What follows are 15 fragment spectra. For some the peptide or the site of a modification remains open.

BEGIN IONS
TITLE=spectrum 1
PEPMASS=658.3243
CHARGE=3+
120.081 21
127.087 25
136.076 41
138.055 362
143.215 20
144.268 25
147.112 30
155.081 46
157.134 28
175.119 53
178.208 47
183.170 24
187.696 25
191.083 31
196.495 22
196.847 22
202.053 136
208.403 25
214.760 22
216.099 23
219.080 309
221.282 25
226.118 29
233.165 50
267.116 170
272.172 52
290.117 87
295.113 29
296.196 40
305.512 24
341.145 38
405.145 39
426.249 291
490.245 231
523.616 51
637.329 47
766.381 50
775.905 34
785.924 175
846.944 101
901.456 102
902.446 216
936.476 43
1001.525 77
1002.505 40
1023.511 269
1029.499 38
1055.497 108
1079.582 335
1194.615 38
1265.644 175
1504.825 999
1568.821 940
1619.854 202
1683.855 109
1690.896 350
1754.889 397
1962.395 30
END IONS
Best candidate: AM[Oxidation]ADPEVQQILRDPAM[Oxidation]R
Probability correct: 0.90
Other possibilities: none close
Monoisotopic mass: 1971.9506 Da
Precursor error: +0.2 ppm
Bond coverage: 5 of 16
Assigned peaks:
- y1, 175.119
- y4, 490.245
- y13, 1568.821
- y14, 1683.855
- y15, 1754.889
- b2, 219.080
- b3, 290.117
- b4, 405.145
- y4-CH4SO, 426.249
- y13-CH4SO, 1504.825
- y13-H2O^2, 775.905
- y14-CH4SO, 1619.854
- y15-CH4SO, 1690.896
- b2-CH4SO, 155.081
- b3-CH4SO, 226.118
- b4-CH4SO, 341.145
- a2, 191.083

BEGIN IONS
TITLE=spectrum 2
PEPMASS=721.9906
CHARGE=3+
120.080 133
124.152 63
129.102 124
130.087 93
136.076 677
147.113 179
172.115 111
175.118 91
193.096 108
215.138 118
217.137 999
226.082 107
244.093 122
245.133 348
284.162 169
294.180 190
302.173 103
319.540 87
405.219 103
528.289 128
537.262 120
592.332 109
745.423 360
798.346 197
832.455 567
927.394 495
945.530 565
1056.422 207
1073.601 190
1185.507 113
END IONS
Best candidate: MLTSIVGYNEEEM[Oxidation]NNEFK
Probability correct: 0.90
Other possibilities: none close
Monoisotopic mass: 2162.9500 Da
Precursor error: -0.0 ppm
Bond coverage: 7 of 17
Assigned peaks:
- y1, 147.113
- y2, 294.180
- y4, 537.262
- y6, 798.346
- y7, 927.394
- y8, 1056.422
- b2, 245.133
- y1-H2O, 129.102
- y1-NH3, 130.087
- y3-H2O, 405.219
- b5-H2O, 528.289
- a2, 217.137
- internal-LT, 215.138
- internal-NE-H2O, 226.082
- internal-NE, 244.093
- internal-LTS-H2O, 284.162
- internal-LTS, 302.173
- imm. F, 120.080
- imm. Y, 136.076

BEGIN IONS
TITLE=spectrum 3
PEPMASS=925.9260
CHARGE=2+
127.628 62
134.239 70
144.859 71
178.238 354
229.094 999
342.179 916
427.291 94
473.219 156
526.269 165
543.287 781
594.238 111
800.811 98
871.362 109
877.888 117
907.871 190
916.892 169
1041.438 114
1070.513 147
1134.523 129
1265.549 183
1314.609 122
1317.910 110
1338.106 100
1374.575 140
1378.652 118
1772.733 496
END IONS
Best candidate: NNLMLMDTVEM[Oxidation]PANNK
Probability correct: 0.85
Other possibilities: none close
Monoisotopic mass: 1849.8372 Da
Precursor error: +0.1 ppm
Bond coverage: 6 of 15
Assigned peaks:
- y5, 543.287
- y10, 1134.523
- y11, 1265.549
- y12, 1378.652
- b2, 229.094
- b3, 342.179
- b4, 473.219
- y5-NH3, 526.269
- y10-CH4SO, 1070.513

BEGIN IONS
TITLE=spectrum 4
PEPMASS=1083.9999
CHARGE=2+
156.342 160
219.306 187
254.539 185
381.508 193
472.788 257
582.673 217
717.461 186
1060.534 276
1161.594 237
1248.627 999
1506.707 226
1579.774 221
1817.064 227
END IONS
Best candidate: TSAGTPM[Oxidation]EQSTAASSSQSPVAR
Probability correct: 0.60
Other possibilities: none close
Assigned peaks:
- y11, 1060.534
- y12, 1161.594
- y13, 1248.627

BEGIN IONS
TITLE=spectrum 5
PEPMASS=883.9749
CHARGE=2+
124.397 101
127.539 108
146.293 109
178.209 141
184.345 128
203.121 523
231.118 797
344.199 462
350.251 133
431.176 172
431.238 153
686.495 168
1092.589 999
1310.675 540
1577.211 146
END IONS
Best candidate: VMLISMPTLETLYQK
Probability correct: 0.90
Other possibilities: none close
Monoisotopic mass: 1765.9358 Da
Precursor error: -0.3 ppm
Bond coverage: 4 of 14
Assigned peaks:
- y9, 1092.589
- y11, 1310.675
- b2, 231.118
- b3, 344.199
- a2, 203.121

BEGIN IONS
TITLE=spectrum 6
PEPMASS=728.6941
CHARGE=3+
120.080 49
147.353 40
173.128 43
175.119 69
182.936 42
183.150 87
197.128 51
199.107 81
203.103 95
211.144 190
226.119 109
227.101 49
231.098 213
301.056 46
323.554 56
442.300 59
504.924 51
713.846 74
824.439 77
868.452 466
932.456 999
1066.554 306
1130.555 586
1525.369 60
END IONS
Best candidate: TEPLMSLGPQPTPEM[Oxidation]EAIAR
Probability correct: 0.60
Other possibilities: none close
Assigned peaks:
- y1, 175.119
- y8, 932.456
- y10, 1130.555
- b2, 231.098
- y8-CH4SO, 868.452
- y10-CH4SO, 1066.554
- a2, 203.103
- internal-PL-CO, 183.150
- internal-PT, 199.107
- internal-PL, 211.144
- internal-PQ, 226.119
- internal-EP, 227.101

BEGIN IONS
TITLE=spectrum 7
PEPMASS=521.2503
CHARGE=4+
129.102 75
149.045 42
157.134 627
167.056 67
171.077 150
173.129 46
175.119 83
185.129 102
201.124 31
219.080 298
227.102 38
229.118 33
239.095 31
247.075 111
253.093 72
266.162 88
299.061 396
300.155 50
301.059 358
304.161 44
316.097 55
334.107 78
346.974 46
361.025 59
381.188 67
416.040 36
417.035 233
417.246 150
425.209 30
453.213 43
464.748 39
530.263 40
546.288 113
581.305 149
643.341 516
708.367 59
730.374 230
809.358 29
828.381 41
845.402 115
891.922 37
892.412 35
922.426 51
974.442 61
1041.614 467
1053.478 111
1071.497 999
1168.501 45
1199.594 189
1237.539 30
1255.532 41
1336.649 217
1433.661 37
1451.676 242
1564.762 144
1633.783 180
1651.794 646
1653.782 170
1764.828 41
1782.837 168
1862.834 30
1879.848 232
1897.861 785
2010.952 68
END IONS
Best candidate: AIDMSIDHKPEDSPELER
Probability correct: 0.99
Other possibilities: none close
Monoisotopic mass: 2080.9735 Da
Precursor error: -0.7 ppm
Bond coverage: 17 of 17
Assigned peaks:
- y1, 175.119
- y2, 304.161
- y3, 417.246
- y4, 546.288
- y5, 643.341
- y6, 730.374
- y7, 845.402
- y8, 974.442
- y9, 1071.497
- y10, 1199.594
- y11, 1336.649
- y12, 1451.676
- y13, 1564.762
- y14, 1651.794
- y15, 1782.837
- y15^2, 891.922
- y16, 1897.861
- y17, 2010.952
- b2, 185.129
- b3, 300.155
- y7-NH3, 828.381
- y9-H2O, 1053.478
- y12-H2O, 1433.661
- y14-H2O, 1633.783
- y15-H2O, 1764.828
- y16-H2O, 1879.848
- a2, 157.134
- internal-SI-CO, 173.129
- internal-SI, 201.124
- internal-MS, 219.080
- internal-PE, 227.102
- internal-ID, 229.118
- internal-DM, 247.075
- internal-DH, 253.093
- internal-HK, 266.162
- internal-DMS-H2O, 316.097
- internal-DMS, 334.107
- internal-DHK, 381.188

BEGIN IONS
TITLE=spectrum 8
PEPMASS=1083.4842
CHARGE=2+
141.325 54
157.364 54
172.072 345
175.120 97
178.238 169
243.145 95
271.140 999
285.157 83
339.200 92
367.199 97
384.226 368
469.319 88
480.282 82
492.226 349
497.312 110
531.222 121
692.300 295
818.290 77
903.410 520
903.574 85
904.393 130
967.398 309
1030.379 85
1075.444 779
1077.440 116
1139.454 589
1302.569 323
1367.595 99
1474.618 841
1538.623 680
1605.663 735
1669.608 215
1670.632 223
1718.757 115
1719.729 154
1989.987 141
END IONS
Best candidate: GNVLLMGDNIGDAGM[Oxidation]AEGMER
Probability correct: 0.99
Other possibilities: none close
Monoisotopic mass: 2164.9551 Da
Precursor error: -0.6 ppm
Bond coverage: 10 of 20
Assigned peaks:
- y1, 175.120
- y4, 492.226
- y6, 692.300
- y9, 967.398
- y11, 1139.454
- y15, 1538.623
- b2, 172.072
- b3, 271.140
- b4, 384.226
- b5, 497.312
- y11-CH4SO, 1075.444
- y15-CH4SO, 1474.618
- y16-CH4SO, 1605.663
- y17-CH4SO, 1718.757
- b4-NH3, 367.199
- b5-NH3, 480.282
- a3, 243.145
- internal-NIG, 285.157

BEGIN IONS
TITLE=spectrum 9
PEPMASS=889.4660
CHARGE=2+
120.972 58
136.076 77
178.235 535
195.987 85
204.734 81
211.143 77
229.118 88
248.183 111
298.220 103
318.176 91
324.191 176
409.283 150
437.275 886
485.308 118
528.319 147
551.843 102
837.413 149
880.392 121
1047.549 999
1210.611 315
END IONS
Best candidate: [Gln->pyro-Glu]-QVLLMYPIMSTGNTVK
Probability correct: 0.90
Other possibilities: none close
Monoisotopic mass: 1776.9154 Da
Precursor error: +1.1 ppm
Bond coverage: 5 of 15
Assigned peaks:
- y8, 837.413
- y10, 1047.549
- y11, 1210.611
- b3, 324.191
- b4, 437.275
- a4, 409.283
- internal-PI, 211.143
- imm. Y, 136.076

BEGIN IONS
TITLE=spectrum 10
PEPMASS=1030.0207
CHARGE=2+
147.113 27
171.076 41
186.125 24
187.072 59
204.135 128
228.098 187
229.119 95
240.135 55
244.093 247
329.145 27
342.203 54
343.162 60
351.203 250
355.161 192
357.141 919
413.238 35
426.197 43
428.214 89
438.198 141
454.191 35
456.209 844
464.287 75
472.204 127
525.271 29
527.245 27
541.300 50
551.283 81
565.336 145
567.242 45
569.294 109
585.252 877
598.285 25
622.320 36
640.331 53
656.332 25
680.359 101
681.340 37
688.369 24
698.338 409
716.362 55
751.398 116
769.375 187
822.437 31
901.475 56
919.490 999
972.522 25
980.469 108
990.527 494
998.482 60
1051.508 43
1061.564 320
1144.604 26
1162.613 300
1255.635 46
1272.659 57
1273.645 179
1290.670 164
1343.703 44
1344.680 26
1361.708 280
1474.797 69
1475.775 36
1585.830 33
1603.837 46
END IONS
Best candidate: [Acetyl]-AGGEVELAQTAAPAADTIFGK
Probability correct: 0.99
Other possibilities: none close
Monoisotopic mass: 2058.0269 Da
Precursor error: -0.0 ppm
Bond coverage: 19 of 20
Assigned peaks:
- y1, 147.113
- y2, 204.135
- y3, 351.203
- y4, 464.287
- y5, 565.336
- y6, 680.359
- y7, 751.398
- y8, 822.437
- y9, 919.490
- y10, 990.527
- y11, 1061.564
- y12, 1162.613
- y13, 1290.670
- y14, 1361.708
- y15, 1474.797
- y16, 1603.837
- b2, 171.076
- b3, 228.098
- b4, 357.141
- b5, 456.209
- b6, 585.252
- b7, 698.338
- b8, 769.375
- b10, 998.482
- y2-H2O, 186.125
- y9-H2O, 901.475
- y10-H2O, 972.522
- y12-H2O, 1144.604
- y13-H2O, 1272.659
- y13-NH3, 1273.645
- y14-H2O, 1343.703
- y14-NH3, 1344.680
- y16-H2O, 1585.830
- b5-H2O, 438.198
- b6-H2O, 567.242
- b10-H2O, 980.469
- b11-H2O, 1051.508
- a4, 329.145
- a5, 428.214
- internal-GE, 187.072
- internal-EV, 229.119
- internal-AAP, 240.135
- internal-GGE, 244.093
- internal-VEL, 342.203
- internal-GGEV, 343.162
- internal-PAAD, 355.161
- internal-VELA, 413.238
- internal-PAADTI, 569.294

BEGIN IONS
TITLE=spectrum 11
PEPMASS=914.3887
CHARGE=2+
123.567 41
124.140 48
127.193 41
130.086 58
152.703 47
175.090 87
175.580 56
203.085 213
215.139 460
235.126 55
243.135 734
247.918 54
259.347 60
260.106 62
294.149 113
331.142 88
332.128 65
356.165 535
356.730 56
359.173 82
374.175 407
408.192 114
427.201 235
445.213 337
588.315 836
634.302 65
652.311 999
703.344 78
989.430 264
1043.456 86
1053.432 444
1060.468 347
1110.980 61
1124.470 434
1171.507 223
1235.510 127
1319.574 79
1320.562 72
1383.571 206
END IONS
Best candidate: ELMAMQAGNDDPFNM[Oxidation]K
Probability correct: 0.99
Other possibilities: none close
Monoisotopic mass: 1826.7637 Da
Precursor error: -0.5 ppm
Bond coverage: 8 of 15
Assigned peaks:
- y2, 294.149
- y3, 408.192
- y5, 652.311
- y9, 1053.432
- y10, 1124.470
- y12, 1383.571
- b2, 243.135
- b3, 374.175
- b4, 445.213
- y1-NH3, 130.086
- y5-CH4SO, 588.315
- y6-CH4SO, 703.344
- y9-CH4SO, 989.430
- y10-CH4SO, 1060.468
- y11-NH3, 1235.510
- y12-CH4SO, 1319.574
- b3-H2O, 356.165
- b4-H2O, 427.201
- a2, 215.139
- internal-MA-CO, 175.090
- internal-MA, 203.085
- internal-MQ, 260.106
- internal-AMQ, 331.142
- internal-PFN, 359.173

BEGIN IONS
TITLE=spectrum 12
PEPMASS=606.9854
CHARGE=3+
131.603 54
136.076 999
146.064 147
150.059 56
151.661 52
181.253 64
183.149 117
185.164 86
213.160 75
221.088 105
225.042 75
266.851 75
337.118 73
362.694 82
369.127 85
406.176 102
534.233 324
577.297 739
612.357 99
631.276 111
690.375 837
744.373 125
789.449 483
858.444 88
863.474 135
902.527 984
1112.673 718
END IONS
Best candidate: [Acetyl]-MYGGQQPILVLSQNTK
Probability correct: 0.90
Other possibilities: none close
Monoisotopic mass: 1817.9346 Da
Precursor error: -0.1 ppm
Bond coverage: 6 of 15
Assigned peaks:
- y5, 577.297
- y6, 690.375
- y7, 789.449
- y8, 902.527
- y10, 1112.673
- b2, 337.118
- y11-NH3^2, 612.357
- a1, 146.064
- internal-LV-CO, 185.164
- internal-LV, 213.160
- imm. Y, 136.076

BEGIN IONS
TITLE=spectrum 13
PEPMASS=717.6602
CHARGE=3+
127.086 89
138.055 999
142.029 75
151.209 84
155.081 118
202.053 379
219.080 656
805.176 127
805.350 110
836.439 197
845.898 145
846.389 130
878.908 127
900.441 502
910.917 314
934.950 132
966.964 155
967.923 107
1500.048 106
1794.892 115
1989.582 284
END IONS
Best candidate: AM[Oxidation]IESSYSTHQPLMHM[Oxidation]QK
Probability correct: 0.30
Other possibilities: AM[Oxidation]IESSYSTHQPLM[Oxidation]HMQK (prob. 0.30)
Same sequence; the site is what is uncertain.
Assigned peaks for the first candidate:
- y7, 900.441
- y14^2, 845.898
- y16^2, 966.964
- b2, 219.080
- y16-CH4SO^2, 934.950
- b2-CH4SO, 155.081

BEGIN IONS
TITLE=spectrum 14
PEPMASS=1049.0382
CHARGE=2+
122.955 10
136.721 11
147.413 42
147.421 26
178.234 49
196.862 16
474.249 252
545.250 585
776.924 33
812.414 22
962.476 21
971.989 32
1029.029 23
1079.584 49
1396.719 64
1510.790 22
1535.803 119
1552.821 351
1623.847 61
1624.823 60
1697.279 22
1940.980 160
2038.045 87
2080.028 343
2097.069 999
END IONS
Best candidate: RAMADPEVQQILRDPAMR
Probability correct: 0.60
Other possibilities: none close
Assigned peaks:
- y4, 474.249
- y13, 1552.821
- y13^2, 776.924
- y17, 1940.980
- b5, 545.250
- b14, 1623.847
- b14^2, 812.414
- y13-NH3, 1535.803
- y17-NH3^2, 962.476
- p, 2097.069

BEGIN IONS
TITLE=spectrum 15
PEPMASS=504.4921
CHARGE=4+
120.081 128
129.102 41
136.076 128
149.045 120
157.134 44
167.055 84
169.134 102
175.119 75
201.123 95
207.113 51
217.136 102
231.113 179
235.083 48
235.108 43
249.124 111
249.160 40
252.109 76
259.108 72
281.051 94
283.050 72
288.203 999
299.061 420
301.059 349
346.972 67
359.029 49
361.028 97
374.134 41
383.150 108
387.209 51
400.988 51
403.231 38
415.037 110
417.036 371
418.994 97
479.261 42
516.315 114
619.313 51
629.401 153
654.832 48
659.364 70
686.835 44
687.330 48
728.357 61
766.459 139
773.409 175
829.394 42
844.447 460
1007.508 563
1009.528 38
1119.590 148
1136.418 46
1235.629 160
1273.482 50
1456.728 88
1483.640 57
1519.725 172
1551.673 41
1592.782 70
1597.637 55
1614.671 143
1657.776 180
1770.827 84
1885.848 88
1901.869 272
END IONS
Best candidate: IMNHFSEM[Oxidation]NEHIIDIR
Probability correct: 0.95
Other possibilities: none close
Monoisotopic mass: 2013.9401 Da
Precursor error: -0.4 ppm
Bond coverage: 10 of 15
Assigned peaks:
- y1, 175.119
- y2, 288.203
- y3, 403.231
- y4, 516.315
- y5, 629.401
- y6, 766.459
- y11^2, 686.835
- y12, 1519.725
- y14, 1770.827
- y15, 1901.869
- y11-CH4SO^2, 654.832
- y13-CH4SO, 1592.782
- a2, 217.136
- internal-MNH, 383.150
- internal-HIID, 479.261
- imm. F, 120.081
- y11^2 13C, 687.330

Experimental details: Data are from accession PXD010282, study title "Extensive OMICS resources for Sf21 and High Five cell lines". Species listed for the study: Spodoptera frugiperda and Trichoplusia ni. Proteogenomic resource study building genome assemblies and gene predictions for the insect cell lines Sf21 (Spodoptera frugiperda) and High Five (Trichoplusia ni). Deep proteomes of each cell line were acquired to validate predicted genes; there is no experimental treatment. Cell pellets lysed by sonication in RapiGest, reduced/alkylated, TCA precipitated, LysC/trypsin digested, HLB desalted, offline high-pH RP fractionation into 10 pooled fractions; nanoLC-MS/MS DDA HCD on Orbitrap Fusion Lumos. The peptides result from digestion with trypsin. The peak lists were processed by MaxQuant, which moves fragments of known charge to their 1+ m/z.